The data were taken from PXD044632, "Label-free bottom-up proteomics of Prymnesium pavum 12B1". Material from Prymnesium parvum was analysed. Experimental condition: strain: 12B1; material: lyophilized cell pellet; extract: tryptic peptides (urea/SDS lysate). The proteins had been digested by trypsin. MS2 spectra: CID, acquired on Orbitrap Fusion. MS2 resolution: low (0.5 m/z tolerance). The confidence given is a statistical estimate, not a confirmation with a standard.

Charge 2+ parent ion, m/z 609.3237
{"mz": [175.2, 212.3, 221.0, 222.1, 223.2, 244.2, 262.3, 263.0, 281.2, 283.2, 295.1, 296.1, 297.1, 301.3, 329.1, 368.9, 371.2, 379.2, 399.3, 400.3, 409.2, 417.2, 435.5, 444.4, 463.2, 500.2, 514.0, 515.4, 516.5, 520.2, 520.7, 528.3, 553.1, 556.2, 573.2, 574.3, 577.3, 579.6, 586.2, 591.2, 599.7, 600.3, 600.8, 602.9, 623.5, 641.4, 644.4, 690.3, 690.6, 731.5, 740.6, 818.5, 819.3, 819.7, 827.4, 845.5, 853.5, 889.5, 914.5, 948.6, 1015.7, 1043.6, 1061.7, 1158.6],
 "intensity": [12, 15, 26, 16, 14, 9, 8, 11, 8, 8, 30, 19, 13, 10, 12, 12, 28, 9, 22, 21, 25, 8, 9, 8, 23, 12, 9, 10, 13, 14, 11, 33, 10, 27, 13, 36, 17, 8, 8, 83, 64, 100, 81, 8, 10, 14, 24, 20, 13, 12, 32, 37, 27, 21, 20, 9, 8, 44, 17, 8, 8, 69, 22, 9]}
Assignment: RIEEIVSSER
Est. probability: 99%
Mods: none; Theoretical neutral mass: 1216.6412 Da; Mass error: -6.8 ppm; Bonds covered: 9 of 9; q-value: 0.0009; Source protein: polyribonucleotide nucleotidyltransferase (AB1Y20_019458, A0AB34JR88); Protein positions: 741-750; Neutral mass: 1216.633 Da; Order taken from the database: none
Peak labels: 175.2 y1, 371.2 a3, 399.3 b3, 500.2 a4, 528.3 b4, 577.3 y5, 600.3 parent-H2O^2, 623.5 b5-H2O, 641.4 b5, 690.3 y6, 740.6 b6, 827.4 b7, 914.5 b8, 948.6 y8, 1043.6 b9, 1061.7 y9